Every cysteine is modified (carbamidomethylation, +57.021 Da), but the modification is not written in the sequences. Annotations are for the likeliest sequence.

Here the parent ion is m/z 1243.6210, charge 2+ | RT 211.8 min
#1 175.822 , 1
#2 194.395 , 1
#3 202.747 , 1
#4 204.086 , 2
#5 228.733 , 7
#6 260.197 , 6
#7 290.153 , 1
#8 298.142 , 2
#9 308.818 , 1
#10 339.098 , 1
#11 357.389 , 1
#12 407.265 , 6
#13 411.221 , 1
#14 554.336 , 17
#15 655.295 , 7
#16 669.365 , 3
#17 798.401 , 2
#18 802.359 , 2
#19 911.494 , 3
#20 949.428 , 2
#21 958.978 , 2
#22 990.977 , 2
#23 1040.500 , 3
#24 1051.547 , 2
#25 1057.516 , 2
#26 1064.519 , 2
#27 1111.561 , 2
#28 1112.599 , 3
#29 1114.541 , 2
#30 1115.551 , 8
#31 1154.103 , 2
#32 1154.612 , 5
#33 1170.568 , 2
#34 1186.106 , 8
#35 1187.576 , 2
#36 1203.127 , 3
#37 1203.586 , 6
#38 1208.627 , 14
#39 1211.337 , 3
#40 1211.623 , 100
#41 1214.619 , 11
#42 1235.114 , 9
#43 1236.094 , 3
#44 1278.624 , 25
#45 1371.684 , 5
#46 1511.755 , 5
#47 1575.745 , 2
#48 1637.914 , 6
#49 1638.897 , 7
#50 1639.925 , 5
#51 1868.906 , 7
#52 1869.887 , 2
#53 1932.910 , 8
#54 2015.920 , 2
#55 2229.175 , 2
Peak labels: 1211.623 [parent-CH4SO^2] | 1278.624 [b11] | 554.336 [y4] | 1208.627 [y10] | 1214.619 [b11-CH4SO] | 1235.114 [parent-NH3^2] | 1115.551 [b10] | 1186.106 [y20^2] | 1932.910 [b17] | 1868.906 [b17-CH4SO] | 655.295 [int(PAELED)] | 260.197 [y2] | 407.265 [y3] | 1154.612 [y20-CH4SO^2 13C] | 1371.684 [y11] | 1511.755 [b14-CH4SO] | 911.494 [y7] | 669.365 [y5] | 1112.599 [y19^2] | 1040.500 [b18^2] | 1575.745 [b14] | 1170.568 [b20^2] | 1154.103 [y20-CH4SO^2] | 298.142 [int(PAE)] | 798.401 [y6] | 990.977 [y17-NH3^2] | 1111.561 [y9]
Rank 1: DM[+15.9949]IIRGGENIYPAELEDFFLK
Estimated confidence: high, 99%
Modified residues: oxidation on M2
Calculated monoisotopic mass: 2485.2199 Da
Precursor error: +3.0 ppm
Cleavages seen: 12 of 20
Organism: Mus musculus
Order taken from the database: I3-I10, A13-E14

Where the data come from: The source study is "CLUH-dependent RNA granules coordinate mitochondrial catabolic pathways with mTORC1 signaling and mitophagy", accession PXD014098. The biological source of the sample is Mus musculus. The peptides come from proteins digested with trypsin. The fragmentation method was HCD, and the measurements were made on Q Exactive.